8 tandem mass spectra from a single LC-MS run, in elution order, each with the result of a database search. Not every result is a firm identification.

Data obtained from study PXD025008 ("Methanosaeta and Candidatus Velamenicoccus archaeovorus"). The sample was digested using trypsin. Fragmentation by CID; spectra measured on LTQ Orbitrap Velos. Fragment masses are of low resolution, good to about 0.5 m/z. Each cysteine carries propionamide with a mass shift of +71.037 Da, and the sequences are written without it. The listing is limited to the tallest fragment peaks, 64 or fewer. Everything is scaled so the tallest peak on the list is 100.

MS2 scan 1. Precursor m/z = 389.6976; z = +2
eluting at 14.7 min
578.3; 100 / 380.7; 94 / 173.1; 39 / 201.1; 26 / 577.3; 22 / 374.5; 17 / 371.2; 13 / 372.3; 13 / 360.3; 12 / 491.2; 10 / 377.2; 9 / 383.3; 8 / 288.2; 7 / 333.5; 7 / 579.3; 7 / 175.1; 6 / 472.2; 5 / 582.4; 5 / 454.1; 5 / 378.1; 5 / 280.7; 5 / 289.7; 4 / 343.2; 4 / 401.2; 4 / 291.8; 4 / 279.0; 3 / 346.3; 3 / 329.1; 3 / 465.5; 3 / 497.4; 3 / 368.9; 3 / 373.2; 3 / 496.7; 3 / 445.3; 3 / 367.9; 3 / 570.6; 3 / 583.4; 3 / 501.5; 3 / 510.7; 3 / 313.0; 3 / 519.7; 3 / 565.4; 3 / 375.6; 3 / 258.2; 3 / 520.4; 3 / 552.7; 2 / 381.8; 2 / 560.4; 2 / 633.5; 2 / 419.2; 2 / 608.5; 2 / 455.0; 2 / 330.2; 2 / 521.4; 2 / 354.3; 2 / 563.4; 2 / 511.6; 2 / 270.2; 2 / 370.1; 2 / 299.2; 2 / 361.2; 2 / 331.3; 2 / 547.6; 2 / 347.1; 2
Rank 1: SLSMGQR [0.80]; or none of these [0.20]
Marked peaks:
578.3; 100 = y5 / 380.7; 94 = precursor-H2O 2+ / 173.1; 39 = a2 / 201.1; 26 = b2 / 577.3; 22 = ? / 374.5; 17 = ? / 371.2; 13 = ? / 372.3; 13 = ? / 360.3; 12 = y3 / 491.2; 10 = y4 / 377.2; 9 = ? / 383.3; 8 = ? / 288.2; 7 = b3 / 333.5; 7 = ? / 579.3; 7 = y5 M+1 / 175.1; 6 = y1 / 472.2; 5 = ? / 582.4; 5 = ? / 454.1; 5 = ? / 378.1; 5 = ? / 280.7; 5 = ? / 289.7; 4 = ? / 343.2; 4 = y3-NH3 / 401.2; 4 = b4-H2O / 291.8; 4 = ? / 279.0; 3 = ? / 346.3; 3 = ? / 329.1; 3 = ? / 465.5; 3 = ? / 497.4; 3 = ? / 368.9; 3 = ? / 373.2; 3 = ? / 496.7; 3 = ? / 445.3; 3 = ? / 367.9; 3 = ? / 570.6; 3 = ? / 583.4; 3 = ? / 501.5; 3 = ? / 510.7; 3 = ? / 313.0; 3 = ? / 519.7; 3 = ? / 565.4; 3 = ? / 375.6; 3 = ? / 258.2; 3 = ? / 520.4; 3 = ? / 552.7; 2 = ? / 381.8; 2 = ? / 560.4; 2 = y5-H2O / 633.5; 2 = ? / 419.2; 2 = b4 / 608.5; 2 = ? / 455.0; 2 = ? / 330.2; 2 = ? / 521.4; 2 = ? / 354.3; 2 = ? / 563.4; 2 = ? / 511.6; 2 = ? / 270.2; 2 = ? / 370.1; 2 = ? / 299.2; 2 = ? / 361.2; 2 = y3 M+1 / 331.3; 2 = ? / 547.6; 2 = ? / 347.1; 2 = ?

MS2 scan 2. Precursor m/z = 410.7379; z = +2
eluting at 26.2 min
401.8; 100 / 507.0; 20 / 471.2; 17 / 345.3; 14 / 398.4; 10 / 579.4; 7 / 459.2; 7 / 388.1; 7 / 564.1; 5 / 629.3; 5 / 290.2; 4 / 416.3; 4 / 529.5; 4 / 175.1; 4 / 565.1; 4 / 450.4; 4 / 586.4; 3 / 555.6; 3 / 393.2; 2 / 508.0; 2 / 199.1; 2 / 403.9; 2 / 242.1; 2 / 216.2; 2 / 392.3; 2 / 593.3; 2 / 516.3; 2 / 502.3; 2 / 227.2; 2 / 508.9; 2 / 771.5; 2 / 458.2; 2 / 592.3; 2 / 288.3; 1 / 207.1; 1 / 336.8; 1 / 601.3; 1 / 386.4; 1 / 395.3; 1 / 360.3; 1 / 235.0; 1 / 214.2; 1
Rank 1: QLYAGIR [0.90]
Precursor mass error: +1.2 ppm
Marked peaks:
401.8; 100 = precursor-H2O 2+ / 507.0; 20 = ? / 471.2; 17 = ? / 345.3; 14 = y3 / 398.4; 10 = ? / 579.4; 7 = y5 / 459.2; 7 = b4-NH3 / 388.1; 7 = b3-NH3 / 564.1; 5 = ? / 629.3; 5 = b6-NH3 / 290.2; 4 = y5 2+ / 416.3; 4 = y4 / 529.5; 4 = ? / 175.1; 4 = y1 / 565.1; 4 = ? / 450.4; 4 = ? / 586.4; 3 = ? / 555.6; 3 = ? / 393.2; 2 = ? / 508.0; 2 = ? / 199.1; 2 = ? / 403.9; 2 = ? / 242.1; 2 = b2 / 216.2; 2 = ? / 392.3; 2 = ? / 593.3; 2 = ? / 516.3; 2 = ? / 502.3; 2 = ? / 227.2; 2 = ? / 508.9; 2 = ? / 771.5; 2 = ? / 458.2; 2 = ? / 592.3; 2 = ? / 288.3; 1 = y2 / 207.1; 1 = ? / 336.8; 1 = ? / 601.3; 1 = ? / 386.4; 1 = ? / 395.3; 1 = ? / 360.3; 1 = ? / 235.0; 1 = ? / 214.2; 1 = ?

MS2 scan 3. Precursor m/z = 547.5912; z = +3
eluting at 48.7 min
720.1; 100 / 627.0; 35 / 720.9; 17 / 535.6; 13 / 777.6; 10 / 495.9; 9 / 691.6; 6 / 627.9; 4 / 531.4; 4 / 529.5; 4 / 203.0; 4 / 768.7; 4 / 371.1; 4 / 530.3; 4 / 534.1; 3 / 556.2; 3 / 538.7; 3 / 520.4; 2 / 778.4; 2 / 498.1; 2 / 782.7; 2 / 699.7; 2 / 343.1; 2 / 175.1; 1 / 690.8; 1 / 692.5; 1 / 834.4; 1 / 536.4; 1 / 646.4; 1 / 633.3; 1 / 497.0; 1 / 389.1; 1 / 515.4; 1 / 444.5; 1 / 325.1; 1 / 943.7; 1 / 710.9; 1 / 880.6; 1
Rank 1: SDGEYVRDYFYVK [0.95]
Precursor mass error: -0.0 ppm
Marked peaks:
720.1; 100 = y11 2+ / 627.0; 35 = y9 2+ / 720.9; 17 = ? / 535.6; 13 = ? / 777.6; 10 = y12 2+ / 495.9; 9 = y7 2+ / 691.6; 6 = y10 2+ / 627.9; 4 = ? / 531.4; 4 = ? / 529.5; 4 = ? / 203.0; 4 = b2 / 768.7; 4 = ? / 371.1; 4 = b4-H2O / 530.3; 4 = ? / 534.1; 3 = ? / 556.2; 3 = y4 / 538.7; 3 = ? / 520.4; 2 = ? / 778.4; 2 = ? / 498.1; 2 = ? / 782.7; 2 = ? / 699.7; 2 = ? / 343.1; 2 = ? / 175.1; 1 = ? / 690.8; 1 = ? / 692.5; 1 = ? / 834.4; 1 = ? / 536.4; 1 = ? / 646.4; 1 = ? / 633.3; 1 = ? / 497.0; 1 = ? / 389.1; 1 = ? / 515.4; 1 = ? / 444.5; 1 = ? / 325.1; 1 = ? / 943.7; 1 = ? / 710.9; 1 = ? / 880.6; 1 = ?

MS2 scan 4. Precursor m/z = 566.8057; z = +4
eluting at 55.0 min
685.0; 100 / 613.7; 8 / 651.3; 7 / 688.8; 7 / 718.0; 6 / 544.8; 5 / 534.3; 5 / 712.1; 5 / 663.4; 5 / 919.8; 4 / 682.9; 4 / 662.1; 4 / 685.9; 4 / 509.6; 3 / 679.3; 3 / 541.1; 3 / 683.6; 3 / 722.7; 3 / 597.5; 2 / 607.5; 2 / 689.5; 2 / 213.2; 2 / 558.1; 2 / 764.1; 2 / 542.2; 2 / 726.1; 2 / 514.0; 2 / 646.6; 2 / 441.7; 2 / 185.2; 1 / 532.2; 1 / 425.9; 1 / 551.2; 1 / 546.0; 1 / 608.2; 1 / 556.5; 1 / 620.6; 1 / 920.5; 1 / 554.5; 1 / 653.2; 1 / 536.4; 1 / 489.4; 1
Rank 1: IVTIEDAAELKLNQEHWVR [0.90]
Precursor mass error: -1.1 ppm
Marked peaks:
685.0; 100 = y17 3+ / 613.7; 8 = ? / 651.3; 7 = y16 3+ / 688.8; 7 = ? / 718.0; 6 = ? / 544.8; 5 = ? / 534.3; 5 = ? / 712.1; 5 = ? / 663.4; 5 = ? / 919.8; 4 = y15 2+ / 682.9; 4 = ? / 662.1; 4 = y10 2+ / 685.9; 4 = ? / 509.6; 3 = ? / 679.3; 3 = ? / 541.1; 3 = ? / 683.6; 3 = ? / 722.7; 3 = ? / 597.5; 2 = y4 / 607.5; 2 = ? / 689.5; 2 = ? / 213.2; 2 = ? / 558.1; 2 = ? / 764.1; 2 = ? / 542.2; 2 = ? / 726.1; 2 = ? / 514.0; 2 = ? / 646.6; 2 = ? / 441.7; 2 = ? / 185.2; 1 = ? / 532.2; 1 = ? / 425.9; 1 = ? / 551.2; 1 = ? / 546.0; 1 = ? / 608.2; 1 = ? / 556.5; 1 = ? / 620.6; 1 = ? / 920.5; 1 = ? / 554.5; 1 = ? / 653.2; 1 = ? / 536.4; 1 = ? / 489.4; 1 = ?

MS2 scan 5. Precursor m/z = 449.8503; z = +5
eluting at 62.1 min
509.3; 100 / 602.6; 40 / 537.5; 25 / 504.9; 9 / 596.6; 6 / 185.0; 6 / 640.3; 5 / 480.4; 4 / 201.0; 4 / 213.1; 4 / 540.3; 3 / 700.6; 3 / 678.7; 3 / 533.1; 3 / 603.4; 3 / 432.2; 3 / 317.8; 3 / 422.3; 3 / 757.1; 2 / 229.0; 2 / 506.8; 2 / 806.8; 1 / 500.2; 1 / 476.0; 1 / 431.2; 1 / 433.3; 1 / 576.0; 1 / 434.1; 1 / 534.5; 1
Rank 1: VIDIWTHTTDKVSDLVFKK [0.95]
Precursor mass error: -0.1 ppm
Marked peaks:
509.3; 100 = ? / 602.6; 40 = y15 3+ / 537.5; 25 = ? / 504.9; 9 = ? / 596.6; 6 = ? / 185.0; 6 = a2 / 640.3; 5 = ? / 480.4; 4 = ? / 201.0; 4 = ? / 213.1; 4 = b2 / 540.3; 3 = ? / 700.6; 3 = ? / 678.7; 3 = ? / 533.1; 3 = ? / 603.4; 3 = ? / 432.2; 3 = ? / 317.8; 3 = y5 2+ / 422.3; 3 = y3 / 757.1; 2 = ? / 229.0; 2 = ? / 506.8; 2 = ? / 806.8; 1 = ? / 500.2; 1 = ? / 476.0; 1 = ? / 431.2; 1 = ? / 433.3; 1 = ? / 576.0; 1 = ? / 434.1; 1 = ? / 534.5; 1 = ?

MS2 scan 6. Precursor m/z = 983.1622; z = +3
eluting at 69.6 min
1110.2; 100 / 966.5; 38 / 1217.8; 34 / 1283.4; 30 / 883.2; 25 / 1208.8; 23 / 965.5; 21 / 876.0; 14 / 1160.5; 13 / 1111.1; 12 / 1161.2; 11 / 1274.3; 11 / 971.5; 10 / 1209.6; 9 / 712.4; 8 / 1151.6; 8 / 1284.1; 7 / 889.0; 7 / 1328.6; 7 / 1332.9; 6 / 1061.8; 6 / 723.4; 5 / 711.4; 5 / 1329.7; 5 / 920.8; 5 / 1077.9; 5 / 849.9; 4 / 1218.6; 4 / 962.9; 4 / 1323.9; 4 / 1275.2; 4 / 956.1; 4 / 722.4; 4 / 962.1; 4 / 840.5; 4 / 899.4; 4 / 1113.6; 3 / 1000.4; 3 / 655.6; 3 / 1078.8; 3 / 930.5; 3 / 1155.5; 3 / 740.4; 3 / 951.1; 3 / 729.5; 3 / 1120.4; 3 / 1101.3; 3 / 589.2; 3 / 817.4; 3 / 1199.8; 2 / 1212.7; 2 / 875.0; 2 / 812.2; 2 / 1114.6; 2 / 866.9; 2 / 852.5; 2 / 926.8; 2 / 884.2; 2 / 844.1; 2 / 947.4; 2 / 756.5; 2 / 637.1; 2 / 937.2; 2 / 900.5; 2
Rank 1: GIIVMNTPGGNTISTAEHTMSLIM[Oxidation]SLSR [0.85]; or none of these [0.15]
Precursor mass error: +1.2 ppm
Marked peaks:
1110.2; 100 = y21 2+ / 966.5; 38 = ? / 1217.8; 34 = y23 2+ / 1283.4; 30 = y24 2+ / 883.2; 25 = ? / 1208.8; 23 = y23-H2O 2+ / 965.5; 21 = ? / 876.0; 14 = ? / 1160.5; 13 = y22 2+ / 1111.1; 12 = ? / 1161.2; 11 = ? / 1274.3; 11 = y24-H2O 2+ / 971.5; 10 = ? / 1209.6; 9 = ? / 712.4; 8 = b7-NH3 / 1151.6; 8 = ? / 1284.1; 7 = ? / 889.0; 7 = ? / 1328.6; 7 = ? / 1332.9; 6 = ? / 1061.8; 6 = ? / 723.4; 5 = ? / 711.4; 5 = ? / 1329.7; 5 = ? / 920.8; 5 = ? / 1077.9; 5 = ? / 849.9; 4 = ? / 1218.6; 4 = ? / 962.9; 4 = ? / 1323.9; 4 = ? / 1275.2; 4 = ? / 956.1; 4 = ? / 722.4; 4 = y6 / 962.1; 4 = ? / 840.5; 4 = y15 2+ / 899.4; 4 = ? / 1113.6; 3 = b22 2+ / 1000.4; 3 = ? / 655.6; 3 = ? / 1078.8; 3 = ? / 930.5; 3 = ? / 1155.5; 3 = b12 / 740.4; 3 = ? / 951.1; 3 = ? / 729.5; 3 = b7 / 1120.4; 3 = ? / 1101.3; 3 = ? / 589.2; 3 = ? / 817.4; 3 = y7-H2O / 1199.8; 2 = ? / 1212.7; 2 = ? / 875.0; 2 = ? / 812.2; 2 = ? / 1114.6; 2 = ? / 866.9; 2 = ? / 852.5; 2 = ? / 926.8; 2 = ? / 884.2; 2 = ? / 844.1; 2 = ? / 947.4; 2 = ? / 756.5; 2 = ? / 637.1; 2 = ? / 937.2; 2 = ? / 900.5; 2 = ?

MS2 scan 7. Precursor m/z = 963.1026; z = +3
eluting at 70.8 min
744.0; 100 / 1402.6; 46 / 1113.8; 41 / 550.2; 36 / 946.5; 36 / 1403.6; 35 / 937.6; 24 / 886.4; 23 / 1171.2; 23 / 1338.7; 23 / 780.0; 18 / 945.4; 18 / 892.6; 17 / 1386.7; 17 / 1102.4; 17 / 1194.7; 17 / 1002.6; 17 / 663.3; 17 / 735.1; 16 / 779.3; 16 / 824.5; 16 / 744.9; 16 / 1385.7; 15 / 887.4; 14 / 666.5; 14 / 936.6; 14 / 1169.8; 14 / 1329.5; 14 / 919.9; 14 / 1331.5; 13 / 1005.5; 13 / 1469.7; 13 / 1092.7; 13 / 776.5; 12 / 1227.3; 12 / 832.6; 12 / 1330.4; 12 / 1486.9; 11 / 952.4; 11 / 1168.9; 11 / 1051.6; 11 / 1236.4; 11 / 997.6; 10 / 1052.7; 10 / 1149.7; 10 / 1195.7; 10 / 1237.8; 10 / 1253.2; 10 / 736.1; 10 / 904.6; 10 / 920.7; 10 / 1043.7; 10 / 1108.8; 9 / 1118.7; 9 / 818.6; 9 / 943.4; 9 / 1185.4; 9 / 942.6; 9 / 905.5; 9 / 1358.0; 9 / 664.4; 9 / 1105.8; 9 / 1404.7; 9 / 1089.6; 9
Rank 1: not identified

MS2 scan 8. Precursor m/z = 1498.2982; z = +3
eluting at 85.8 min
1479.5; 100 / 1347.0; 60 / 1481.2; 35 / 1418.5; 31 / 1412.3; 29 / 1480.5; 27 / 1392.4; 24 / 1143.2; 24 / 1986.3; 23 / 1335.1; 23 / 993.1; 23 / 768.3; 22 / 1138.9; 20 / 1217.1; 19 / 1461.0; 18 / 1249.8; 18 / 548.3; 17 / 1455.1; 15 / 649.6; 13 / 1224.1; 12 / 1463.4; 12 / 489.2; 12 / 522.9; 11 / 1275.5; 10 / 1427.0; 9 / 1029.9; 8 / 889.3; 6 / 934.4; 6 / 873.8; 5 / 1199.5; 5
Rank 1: no confident match